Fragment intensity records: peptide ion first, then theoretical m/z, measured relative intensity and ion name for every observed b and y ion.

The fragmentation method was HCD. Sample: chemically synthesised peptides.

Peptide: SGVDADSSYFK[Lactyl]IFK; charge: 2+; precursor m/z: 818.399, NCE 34
145.061 38 b2
147.113 55 y1
244.129 66 b3
294.181 78 y2
359.156 75 b4
407.265 61 y3
430.193 17 b5
545.220 11 b6
607.381 70 y4
754.450 52 y5
917.513 35 y6
1004.545 49 y7
1091.577 92 y8
1206.604 100 y9
1277.641 52 y10
1392.668 81 y11

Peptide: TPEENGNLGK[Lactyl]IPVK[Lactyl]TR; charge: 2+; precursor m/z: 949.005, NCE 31
175.119 61 y1
199.108 34 b2
276.167 18 y2
328.150 13 b3
476.283 22 y3
571.236 14 b5
575.351 8 y4
628.257 4 b6
672.404 100 y5
785.433 6 y13++
785.488 51 y6
898.481 7 y15++
985.604 24 y7
1042.625 56 y8
1155.710 19 y9
1269.753 4 y10
1326.774 6 y11

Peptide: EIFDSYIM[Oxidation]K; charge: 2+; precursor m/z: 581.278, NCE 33
147.113 47 y1
243.134 50 b2
294.148 100 y2
407.232 52 y3
460.215 8 y7++
570.296 27 y4
657.328 85 y5
772.355 97 y6
919.423 75 y7

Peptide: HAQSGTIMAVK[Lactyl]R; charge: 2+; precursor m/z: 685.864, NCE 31
175.119 27 y1
209.103 100 b2
337.162 7 b3
348.177 2 b7++
375.235 3 y2
424.194 4 b4
449.216 3 b9++
474.271 1 y8++
474.303 4 y3
481.215 2 b5
498.750 5 b10++
517.787 1 y9++
545.341 3 y4
676.381 11 y5
695.347 5 b7
789.465 4 y6
890.513 5 y7
897.425 4 b9
947.534 14 y8
1034.566 30 y9
1162.625 48 y10
1233.662 25 y11

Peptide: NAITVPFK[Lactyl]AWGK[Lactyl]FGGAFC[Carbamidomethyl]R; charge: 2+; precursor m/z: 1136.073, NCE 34
175.119 100 y1
186.087 73 b2
299.171 99 b3
400.219 21 b4

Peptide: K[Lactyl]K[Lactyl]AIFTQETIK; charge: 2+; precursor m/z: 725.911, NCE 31
147.113 54 y1
260.197 6 y2
361.245 11 y3
401.239 69 b2
472.277 100 b3
490.287 13 y4
585.361 20 b4
618.346 12 y5
625.853 2 y10++
719.393 20 y6
732.429 17 b5
833.477 3 b6
866.462 58 y7
961.535 2 b7
979.546 33 y8
1050.583 96 y9
1090.578 2 b8
1250.699 18 y10

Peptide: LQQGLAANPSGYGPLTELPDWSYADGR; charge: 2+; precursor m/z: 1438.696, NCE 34
175.119 18 y1
232.140 92 y2
242.150 31 b2
347.167 9 y3
370.208 19 b3
427.230 18 b4
540.314 11 b5
581.268 18 y5
611.351 7 b6
668.300 30 y6
854.379 100 y7
969.406 9 y8
1066.459 96 y9
1179.543 37 y10
1409.633 15 y12
1619.770 16 y14
1676.792 25 y15
1896.876 13 y17

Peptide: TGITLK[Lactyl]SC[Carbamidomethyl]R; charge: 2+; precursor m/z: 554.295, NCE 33
159.076 70 b2
175.119 100 y1
272.160 49 b3
373.208 41 b4
486.292 9 b5
949.514 21 y7
1006.535 51 y8

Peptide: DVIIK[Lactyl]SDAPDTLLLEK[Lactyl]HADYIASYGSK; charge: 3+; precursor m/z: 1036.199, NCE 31
147.113 13 y1
215.103 49 b2
291.166 22 y3
328.187 100 b3
441.271 35 b4
454.230 6 y4
541.262 5 y5
612.299 41 y6
641.387 13 b5
725.383 23 y7
827.410 18 y14++
1003.473 10 y9
1017.044 2 b17++
1074.510 10 y10
1097.057 39 y19++
1126.563 5 b10
1132.576 22 y20++
1190.089 31 y21++
1233.605 35 y22++
1327.184 8 b23++
1333.663 33 y23++
1411.685 14 y12
1540.728 3 y13
1653.812 8 y14
1879.980 7 y16

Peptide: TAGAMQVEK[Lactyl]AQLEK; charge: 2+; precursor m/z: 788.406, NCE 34
147.113 43 y1
173.092 4 b2
230.114 7 b3
301.151 6 b4
432.191 7 b5
788.361 64 b8
788.451 100 y6
1016.562 6 y8

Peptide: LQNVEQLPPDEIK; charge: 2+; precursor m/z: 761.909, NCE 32
147.113 21 y1
242.150 38 b2
260.197 12 y2
356.193 16 b3
389.239 8 y3
406.232 1 y7++
455.261 6 b4
504.266 1 y4
534.782 1 y9++
584.304 6 b5
601.319 7 y5
641.338 4 y11++
698.372 100 y6
811.456 16 y7
939.515 2 y8
1019.552 2 b9
1068.557 19 y9
1167.626 10 y10
1281.668 18 y11

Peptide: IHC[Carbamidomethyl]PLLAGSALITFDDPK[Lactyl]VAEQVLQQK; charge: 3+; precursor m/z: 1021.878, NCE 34
147.113 40 y1
251.150 42 b2
275.171 25 y2
372.224 19 y6++
403.230 29 y3
431.734 29 b8++
516.314 65 y4
615.382 30 y5
670.383 48 y11++
743.441 23 y6
862.460 56 b8
872.484 32 y7
943.521 100 y8
1042.589 63 y9
1339.758 84 y11
1454.785 17 y12
1569.812 24 y13

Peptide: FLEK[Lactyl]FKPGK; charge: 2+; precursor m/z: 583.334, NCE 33
147.113 44 y1
204.134 15 y2
261.160 55 b2
301.187 94 y3
388.737 10 y6++
390.202 6 b3
429.282 35 y4
453.258 10 y7++
509.800 19 y8++
576.350 39 y5
590.318 12 b4
737.387 9 b5
776.466 41 y6
905.509 100 y7
1018.593 15 y8